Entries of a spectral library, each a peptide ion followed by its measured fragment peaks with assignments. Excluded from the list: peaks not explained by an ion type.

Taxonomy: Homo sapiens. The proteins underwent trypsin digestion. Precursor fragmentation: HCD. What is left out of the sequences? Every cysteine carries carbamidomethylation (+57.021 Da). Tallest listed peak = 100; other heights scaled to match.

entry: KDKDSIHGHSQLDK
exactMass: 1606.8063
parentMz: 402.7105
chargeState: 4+
peak_list:
- [129.102, 100, "y1-H2O"]
- [130.086, 41, "y1-NH3"]
- [147.113, 48, "y1"]
- [226.118, 31, "b2-H2O"]
- [244.129, 19, "b2"]
- [262.140, 36, "y2"]
- [307.822, 21, "y8 3+"]
- [374.528, 11, "y10 3+"]
- [375.223, 30, "y3"]
- [392.701, 15, "y7 2+"]
- [398.453, 90, "prec-NH3 4+"]
- [398.703, 60, "prec-NH3 4+ isotope"]
- [452.225, 14, "y8-H2O 2+"]
- [455.569, 12, "y12 3+"]
- [461.231, 69, "y8 2+"]
- [486.257, 16, "y4-NH3"]
- [487.249, 30, "b4"]
- [487.908, 17, "b13 3+"]
- [488.239, 28, "b13 3+ isotope"]
- [493.911, 46, "y13 3+"]
- [561.289, 11, "y10 2+"]
- [590.315, 28, "y5"]
- [608.787, 12, "b11-NH3 2+"]
- [609.796, 14, "y11-H2O 2+"]
- [610.295, 14, "y11-H2O 2+ isotope"]
- [618.801, 28, "y11 2+"]
- [727.372, 12, "y6"]
- [784.395, 22, "y7"]
Match confidence: 99%

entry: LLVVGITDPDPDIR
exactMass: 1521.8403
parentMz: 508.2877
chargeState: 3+
peak_list:
- [143.118, 16, "internal GI-CO"]
- [171.113, 10, "internal GI"]
- [171.150, 8, "internal VV-CO"]
- [175.119, 17, "y1"]
- [185.093, 19, "internal DP-CO"]
- [199.145, 6, "internal VV"]
- [199.181, 37, "a2"]
- [201.124, 40, "internal DI-CO"]
- [213.087, 36, "internal DP"]
- [213.160, 4, "internal LV"]
- [217.083, 10, "internal TD"]
- [227.176, 44, "b2"]
- [229.119, 7, "internal DI"]
- [250.645, 19, "y4 2+"]
- [256.166, 8, "internal VVG"]
- [270.181, 6, "internal VGI"]
- [288.204, 100, "y2"]
- [326.245, 17, "b3"]
- [328.114, 4, "internal DPD"]
- [356.685, 22, "y6 2+"]
- [369.251, 8, "internal LVVG"]
- [371.230, 4, "internal VGIT"]
- [403.231, 5, "y3"]
- [425.168, 5, "internal DPDP"]
- [454.340, 6, "a5"]
- [482.335, 14, "b5"]
- [483.258, 4, "y4-NH3"]
- [500.284, 96, "y4"]
- [615.311, 12, "y5"]
- [712.363, 42, "y6"]
- [827.390, 4, "y7"]
- [928.442, 5, "y8"]
Match confidence: 99%

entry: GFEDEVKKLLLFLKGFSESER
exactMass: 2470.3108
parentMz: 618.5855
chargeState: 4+
peak_list:
- [120.081, 88, "Imm-F"]
- [175.119, 11, "y1"]
- [177.102, 100, "a2"]
- [199.071, 3, "internal SE-H2O"]
- [199.181, 9, "internal LL-CO"]
- [205.097, 17, "b2"]
- [217.082, 4, "internal SE"]
- [227.066, 7, "internal ED-H2O"]
- [227.175, 8, "internal LL"]
- [228.171, 3, "internal VK"]
- [233.165, 11, "internal LF-CO"]
- [242.186, 8, "internal KL"]
- [245.077, 10, "internal ED"]
- [249.124, 4, "internal FE-CO"]
- [257.197, 3, "internal KK"]
- [261.160, 10, "internal LF"]
- [277.118, 2, "internal FE"]
- [340.260, 3, "internal LLL"]
- [356.109, 7, "internal EDE-H2O"]
- [374.119, 5, "internal EDE"]
- [374.244, 7, "internal LLF"]
- [391.194, 13, "y3"]
- [470.231, 15, "y8 2+"]
- [473.188, 2, "internal EDEV"]
- [483.366, 5, "internal KKLL"]
- [520.236, 6, "y4"]
- [526.772, 4, "y9 2+"]
- [600.305, 9, "y10 2+"]
- [607.268, 22, "y5"]
- [656.847, 9, "y11 2+"]
- [713.398, 10, "y12 2+"]
- [754.336, 15, "y6"]
- [756.421, 6, "y19 3+"]
- [769.934, 4, "y13 2+"]
- [794.339, 3, "y7-NH3"]
- [811.358, 94, "y7"]
- [824.444, 4, "prec 3+"]
- [833.982, 5, "y14 2+"]
- [898.036, 3, "y15 2+"]
- [939.449, 29, "y8"]
- [1052.535, 9, "y9"]
- [1199.597, 4, "y10"]
Match confidence: 99%

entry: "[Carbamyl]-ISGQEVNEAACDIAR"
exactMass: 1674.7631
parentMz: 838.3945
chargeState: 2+
peak_list:
- [101.072, 24, "Imm-Q"]
- [102.056, 5, "Imm-E"]
- [129.103, 52, "a1"]
- [145.062, 13, "internal SG"]
- [157.098, 34, "b1"]
- [175.120, 36, "y1"]
- [186.088, 27, "internal GQ"]
- [201.124, 29, "internal EV-CO"]
- [229.120, 10, "internal EV"]
- [244.094, 11, "internal NE"]
- [244.131, 16, "b2"]
- [246.157, 32, "y2"]
- [258.110, 24, "internal QE"]
- [273.121, 46, "internal SGQ"]
- [283.143, 11, "b3-H2O"]
- [315.132, 22, "internal GQE"]
- [357.180, 5, "internal QEV"]
- [359.243, 26, "y3"]
- [402.164, 45, "internal SGQE"]
- [429.213, 11, "b4"]
- [474.269, 21, "y4"]
- [501.231, 21, "y9-H2O 2+"]
- [558.256, 36, "b5"]
- [634.304, 35, "y5"]
- [679.318, 5, "y12-H2O 2+"]
- [705.340, 59, "y6"]
- [751.842, 6, "y14-NH3 2+"]
- [776.378, 66, "y7"]
- [905.422, 32, "y8"]
- [1019.464, 100, "y9"]
- [1118.538, 36, "y10"]
- [1119.535, 36, "y10 isotope"]
- [1247.571, 21, "y11"]
- [1248.575, 22, "y11 isotope"]
Match confidence: 99%

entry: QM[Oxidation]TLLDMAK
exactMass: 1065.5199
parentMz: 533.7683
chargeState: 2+
peak_list:
- [101.072, 27, "a1"]
- [104.053, 31, "Imm-M"]
- [129.102, 87, "y1-H2O"]
- [130.086, 62, "y1-NH3"]
- [147.113, 92, "y1"]
- [187.144, 23, "internal TL-CO"]
- [197.128, 13, "internal TL-H2O"]
- [200.139, 18, "y2-H2O"]
- [201.124, 25, "y2-NH3"]
- [212.103, 13, "b2-CH4SO"]
- [215.139, 12, "internal TL"]
- [218.150, 64, "y2"]
- [229.118, 15, "internal LD"]
- [258.091, 13, "b2-H2O"]
- [259.075, 54, "b2-NH3"]
- [342.202, 13, "internal LLD"]
- [349.190, 66, "y3"]
- [360.122, 53, "b3-NH3"]
- [360.158, 12, "internal LDM"]
- [443.250, 12, "internal TLLD"]
- [464.217, 76, "y4"]
- [524.762, 36, "prec-H2O 2+"]
- [577.302, 100, "y5"]
- [690.391, 71, "y6"]
- [700.333, 54, "b6-H2O"]
- [791.433, 58, "y7"]
- [831.376, 17, "b7-H2O"]
Match confidence: 99%